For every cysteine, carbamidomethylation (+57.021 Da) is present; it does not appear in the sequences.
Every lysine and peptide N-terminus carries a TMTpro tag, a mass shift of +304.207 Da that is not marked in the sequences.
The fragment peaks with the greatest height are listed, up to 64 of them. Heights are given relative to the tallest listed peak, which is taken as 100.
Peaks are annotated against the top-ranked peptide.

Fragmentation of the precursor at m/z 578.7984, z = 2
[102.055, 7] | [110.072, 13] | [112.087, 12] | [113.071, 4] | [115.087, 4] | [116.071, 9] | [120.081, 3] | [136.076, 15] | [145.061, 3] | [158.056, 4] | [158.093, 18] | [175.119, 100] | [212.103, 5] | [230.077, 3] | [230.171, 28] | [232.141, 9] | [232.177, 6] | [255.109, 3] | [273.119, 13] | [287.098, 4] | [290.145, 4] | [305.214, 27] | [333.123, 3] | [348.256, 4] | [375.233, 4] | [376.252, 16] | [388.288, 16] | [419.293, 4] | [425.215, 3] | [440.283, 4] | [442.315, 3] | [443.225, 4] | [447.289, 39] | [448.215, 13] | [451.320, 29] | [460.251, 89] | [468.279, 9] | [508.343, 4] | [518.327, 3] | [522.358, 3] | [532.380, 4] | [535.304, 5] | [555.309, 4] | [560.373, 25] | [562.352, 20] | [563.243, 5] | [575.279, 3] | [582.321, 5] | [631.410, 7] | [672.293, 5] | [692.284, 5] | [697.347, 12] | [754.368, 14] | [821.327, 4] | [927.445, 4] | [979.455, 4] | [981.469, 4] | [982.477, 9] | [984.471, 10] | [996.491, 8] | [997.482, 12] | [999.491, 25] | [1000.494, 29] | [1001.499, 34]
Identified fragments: 175.119 [y1 +R] | 290.145 [y2 +D] | 460.251 [y4 +GL] | 575.279 [y5 +D] | 468.279 [b1 +Y] | 582.321 [b2 +N] | 697.347 [b3 +D] | 754.368 [b4 +G] | 982.477 [b6 +LD] | 158.093 [y1-NH3] | 273.119 [y2-NH3] | 443.225 [y4-NH3] | 672.293 [y6-NH3] | 440.283 [a1] | 287.098 [int(NDG)] | 112.087 [immonium R-NH3] | 136.076 [immonium Y] | 305.214 [tag ion]
Match: YNDGLDR
Certainty: 99%
Close rivals: none in contention
Modifications: only the fixed ones
Monoisotopic mass: 1155.5845 Da
Explained intensity: 43%
Cleavages seen: 6 of 6
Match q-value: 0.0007
Stretches of unproven order: none
Probably mixed in: AALASGGNKDEEDSEGR, charge 4, m/z 579.30; its peaks: 232.141 [y2] | 447.289 [b2] | 448.215 [y4] | 560.373 [b3] | 563.243 [y5] | 631.410 [b4] | 692.284 [y6] | 821.327 [y7]

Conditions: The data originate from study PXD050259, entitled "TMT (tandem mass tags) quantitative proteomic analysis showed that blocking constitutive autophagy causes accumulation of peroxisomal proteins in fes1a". The sample analysed here came from Arabidopsis thaliana. Conditions of this sample: material: seedlings; medium: MS solid medium. The protease used was trypsin. Peptides were fragmented with HCD and the spectra were recorded on Q Exactive HF.